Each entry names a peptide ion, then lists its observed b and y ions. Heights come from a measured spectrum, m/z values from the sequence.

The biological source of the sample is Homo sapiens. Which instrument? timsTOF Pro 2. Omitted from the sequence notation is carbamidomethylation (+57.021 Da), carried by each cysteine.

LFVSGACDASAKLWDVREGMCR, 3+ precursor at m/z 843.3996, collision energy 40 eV
261.160 64 [b2]
360.228 34 [b3]
447.260 59 [b4]
454.215 79 [y7(2+)]
511.729 22 [y8(2+)]
523.212 9 [y4]
575.319 28 [b6]
604.769 10 [y9(2+)]
661.311 9 [y10(2+)]
760.877 29 [y12(2+)]
804.393 22 [y13(2+)]
839.911 56 [y14(2+)]
850.376 9 [b8]
897.425 20 [y15(2+)]
907.424 9 [y7]
977.440 32 [y16(2+)]
1003.494 19 [b18(2+)]
1012.959 47 [y17(2+)]
1041.469 63 [y18(2+)]
1084.985 100 [y19(2+)]
1134.520 74 [y20(2+)]
1208.054 38 [y21(2+)]
1208.530 20 [y9]

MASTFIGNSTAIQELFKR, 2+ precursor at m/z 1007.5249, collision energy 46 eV
290.117 61 [b3]
303.214 100 [y2]
450.282 45 [y3]
538.233 32 [b5]
563.366 14 [y4]
651.317 64 [b6]
692.409 38 [y5]
708.339 47 [b7]
820.468 28 [y6]
822.381 15 [b8]
909.413 30 [b9]
933.552 66 [y7]
1004.589 31 [y8]
1105.636 32 [y9]
1192.668 47 [y10]
1194.582 50 [b12]
1306.711 55 [y11]
1322.641 14 [b13]
1363.733 55 [y12]
1476.817 19 [y13]

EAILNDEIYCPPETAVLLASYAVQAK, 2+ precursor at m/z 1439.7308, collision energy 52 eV
346.208 100 [y3]
445.277 30 [y4]
516.314 15 [y5]
679.377 33 [y6]
766.409 42 [y7]
785.368 15 [b7]
837.446 76 [y8]
898.452 36 [b8]
950.531 15 [y9]
1061.515 38 [b9]
1063.615 15 [y10]
1162.683 56 [y11]
1221.546 68 [b10]
1233.720 20 [y12]
1560.863 50 [y15]
1657.916 71 [y16]

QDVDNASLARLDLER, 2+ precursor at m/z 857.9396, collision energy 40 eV
304.162 36 [y2]
343.161 10 [b3]
417.246 100 [y3]
458.188 33 [b4]
645.357 45 [y5]
1143.648 67 [y10]
1298.634 31 [b12]
1540.760 10 [b14]

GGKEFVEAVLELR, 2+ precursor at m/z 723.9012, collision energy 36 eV
243.145 42 [b3]
288.203 61 [y2]
372.188 100 [b4]
417.246 34 [y3]
519.256 70 [b5]
530.330 79 [y4]
618.325 51 [b6]
629.398 18 [y5]
700.435 41 [y6]
747.367 22 [b7]
829.478 40 [y7]
917.473 41 [b9]
928.546 46 [y8]
1075.615 76 [y9]
1159.599 17 [b11]
1204.657 40 [y10]
1272.683 22 [b12]